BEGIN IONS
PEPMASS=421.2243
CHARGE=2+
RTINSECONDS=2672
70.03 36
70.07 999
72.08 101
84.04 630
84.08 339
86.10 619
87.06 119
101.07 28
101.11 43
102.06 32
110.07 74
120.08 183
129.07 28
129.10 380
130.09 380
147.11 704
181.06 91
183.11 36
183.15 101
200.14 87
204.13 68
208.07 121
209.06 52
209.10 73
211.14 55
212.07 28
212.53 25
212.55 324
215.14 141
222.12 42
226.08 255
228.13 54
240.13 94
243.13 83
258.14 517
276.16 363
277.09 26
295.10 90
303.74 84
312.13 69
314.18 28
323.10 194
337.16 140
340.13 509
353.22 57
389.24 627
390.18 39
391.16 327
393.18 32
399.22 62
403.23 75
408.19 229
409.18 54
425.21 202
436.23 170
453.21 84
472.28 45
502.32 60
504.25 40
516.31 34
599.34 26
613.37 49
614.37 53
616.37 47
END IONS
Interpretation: (-17.03)-QNNILEK 0.99
Mods: cyclisation to pyroglutamate on the N-terminus
Molecular formula: C36H60N10O13
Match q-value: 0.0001
Taxon: Fructobacillus tropaeoli
Neutral mass: 840.434 Da
Order not fixed by the main ion series: Q1-N2
Matched peaks: 147.11 (y1 +K), 276.16 (y2 +E), 389.24 (y3 +L), 502.32 (y4 +I), 616.37 (y5 +N), 226.08 (b2 +(-17.03)-QN), 340.13 (b3 +N), 453.21 (b4 +I), 129.10 (y1-H2O), 130.09 (y1-NH3), 258.14 (y2-H2O), 599.34 (y5-NH3), 208.07 (b2-H2O), 209.06 (b2-NH3), 323.10 (b3-NH3), 84.04 (a1), 312.13 (a3), 425.21 (a4), 200.14 (int. NI-CO), 215.14 (int. LE-CO), 228.13 (int. NI), 243.13 (int. LE), 84.08 (imm. K-NH3), 86.10 (imm. L/I), 87.06 (imm. N), 101.07 (imm. Q), 101.11 (imm. K), 102.06 (imm. E)
Likely interfering peptide: AHQVPLPLAQGK (3+, m/z 420.25): 204.13 (y2), 209.10 (b2), 337.16 (b3), 403.23 (y4), 436.23 (b4), 516.31 (y5), 613.37 (y6)

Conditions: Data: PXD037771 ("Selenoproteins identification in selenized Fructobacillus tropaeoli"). The sample originates from Fructobacillus tropaeoli. The study examines how the lactic acid bacterium Fructobacillus tropaeoli CRL 2034 makes selenoproteins. Cells were grown with 0 or 5 ppm selenium, and their cell-free extracts were separated by size-exclusion chromatography with selenium detection by ICP-MS. The main selenium peak was then digested and analysed by shotgun proteomics. Recorded for this sample: strain: CRL 2034; material: cell-free extract; medium: MRSf; time: 24 h growth; extract: size-exclusion chromatography selenium peak fraction, trypsin digest. Protein digestion was performed with trypsin. Instrument used: Q Exactive HF. Fragmentation used: HCD.